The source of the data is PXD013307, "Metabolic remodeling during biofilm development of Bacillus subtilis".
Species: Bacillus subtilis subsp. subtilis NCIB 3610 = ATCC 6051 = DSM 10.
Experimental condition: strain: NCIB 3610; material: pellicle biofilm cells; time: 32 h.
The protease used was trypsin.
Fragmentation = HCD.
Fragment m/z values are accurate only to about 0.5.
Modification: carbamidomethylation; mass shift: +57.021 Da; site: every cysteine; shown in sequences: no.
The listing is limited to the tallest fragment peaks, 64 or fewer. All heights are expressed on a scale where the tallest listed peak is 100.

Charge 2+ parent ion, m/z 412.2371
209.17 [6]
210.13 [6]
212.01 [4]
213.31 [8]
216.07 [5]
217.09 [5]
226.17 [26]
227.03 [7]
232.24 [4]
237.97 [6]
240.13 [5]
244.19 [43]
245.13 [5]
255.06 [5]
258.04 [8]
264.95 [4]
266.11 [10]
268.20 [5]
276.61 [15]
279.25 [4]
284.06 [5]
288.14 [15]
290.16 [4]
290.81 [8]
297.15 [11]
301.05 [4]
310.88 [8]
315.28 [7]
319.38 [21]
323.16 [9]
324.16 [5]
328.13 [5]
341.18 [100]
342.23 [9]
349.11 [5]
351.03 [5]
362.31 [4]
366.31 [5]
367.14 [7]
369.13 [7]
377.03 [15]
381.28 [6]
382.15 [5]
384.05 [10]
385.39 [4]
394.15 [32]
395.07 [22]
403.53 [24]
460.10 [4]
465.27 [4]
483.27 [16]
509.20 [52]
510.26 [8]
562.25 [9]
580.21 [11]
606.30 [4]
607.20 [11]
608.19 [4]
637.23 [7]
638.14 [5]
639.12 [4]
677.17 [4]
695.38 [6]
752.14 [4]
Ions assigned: 226.17: y2-H2O; 244.19: y2; 290.81: b6²⁺; 297.15: b3-H2O; 315.28: b3; 319.38: y6²⁺; 323.16: y3-H2O; 341.18: y3; 377.03: y7²⁺; 394.15: b4-H2O; 403.53: prec-H2O²⁺; 465.27: b5-H2O; 483.27: b5; 509.20: y5; 510.26: y5 M+1; 562.25: b6-H2O; 580.21: b6
What it could be:
1. ADKPAPPK [0.99]
Elemental formula: C37H62N10O11; Monoisotopic mass: 822.4600 Da; Bond coverage: 5 of 7; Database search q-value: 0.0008; Protein: Spore coat protein O (cotO, O31622); Location: 40-47; Taxon: Bacillus subtilis; Neutral mass: 822.460 Da; Order not fixed by the main ion series: P4-A5, P7-K8